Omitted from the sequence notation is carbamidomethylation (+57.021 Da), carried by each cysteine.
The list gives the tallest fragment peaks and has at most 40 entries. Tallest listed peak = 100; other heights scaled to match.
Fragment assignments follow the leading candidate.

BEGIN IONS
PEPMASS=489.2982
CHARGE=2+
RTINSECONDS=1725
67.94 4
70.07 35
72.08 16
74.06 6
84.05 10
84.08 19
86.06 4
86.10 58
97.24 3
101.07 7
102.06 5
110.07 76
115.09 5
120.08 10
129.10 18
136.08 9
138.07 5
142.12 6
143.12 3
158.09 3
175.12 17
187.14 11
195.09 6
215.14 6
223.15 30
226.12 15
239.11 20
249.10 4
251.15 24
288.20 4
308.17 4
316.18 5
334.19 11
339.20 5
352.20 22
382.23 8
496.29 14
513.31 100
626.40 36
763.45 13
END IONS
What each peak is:
70.07	immonium P
74.06	immonium T
84.05	immonium Q-NH3
86.10	immonium L/I
101.07	immonium Q
110.07	immonium H
158.09	y(1)-NH3
175.12	y(1)
187.14	a(2)
215.14	b(2)
223.15	internal HL-CO
226.12	internal PQ
239.11	internal TH
251.15	internal HL
288.20	y(2)
334.19	b(3)-H2O
339.20	internal LPQ
352.20	b(3)
382.23	y(6) 2+
496.29	y(4)-NH3
513.31	y(4)
626.40	y(5)
763.45	y(6)
Proposed sequence: LTHLPQIR
Confidence: very high, 98%
PTMs: none
Precursor error: +0.0 ppm
Intensity explained: 81%
Bond coverage: 5 of 7
Protein: Matrix extracellular phosphoglycoprotein (Mepe, Q9ES02)
Residues: 145-152
Specificity: one end was not made by the enzyme
Order not fixed by the main ion series: L1-T2, P5-Q6

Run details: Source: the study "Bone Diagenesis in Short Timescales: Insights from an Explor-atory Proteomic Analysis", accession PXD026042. The sample was prepared from Rattus rattus. The sample: material: limb bone; extract: acid-insoluble guanidine hydrochloride extract. The sample was digested using trypsin. The instrument in this experiment was Q Exactive HF.